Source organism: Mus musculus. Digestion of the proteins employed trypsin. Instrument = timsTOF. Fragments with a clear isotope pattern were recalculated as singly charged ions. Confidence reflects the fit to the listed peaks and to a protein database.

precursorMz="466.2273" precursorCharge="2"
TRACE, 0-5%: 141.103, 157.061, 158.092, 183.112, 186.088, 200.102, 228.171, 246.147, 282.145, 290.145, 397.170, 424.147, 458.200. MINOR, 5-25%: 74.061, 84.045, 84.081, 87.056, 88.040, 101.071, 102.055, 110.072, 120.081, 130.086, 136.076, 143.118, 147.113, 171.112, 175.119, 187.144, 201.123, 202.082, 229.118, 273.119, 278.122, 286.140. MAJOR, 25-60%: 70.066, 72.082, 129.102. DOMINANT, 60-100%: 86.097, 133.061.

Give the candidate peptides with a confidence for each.
SNAQGIDLN (prob. 98%)

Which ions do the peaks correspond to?
y1	133.061
y2	246.147
b2	202.082
b3	273.119
b5	458.200
y2-NH3	229.118
int(GI-CO)	143.118
int(NA-CO)	158.092
int(GI)	171.112
int(NA)	186.088
int(AQ)	200.102
int(GID)	286.140
imm Q-NH3	84.045
imm L/I	86.097
imm N	87.056
imm D	88.040
imm Q	101.071

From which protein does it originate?
Carboxypeptidase E (Cpe, Q00493), residues 180 to 188.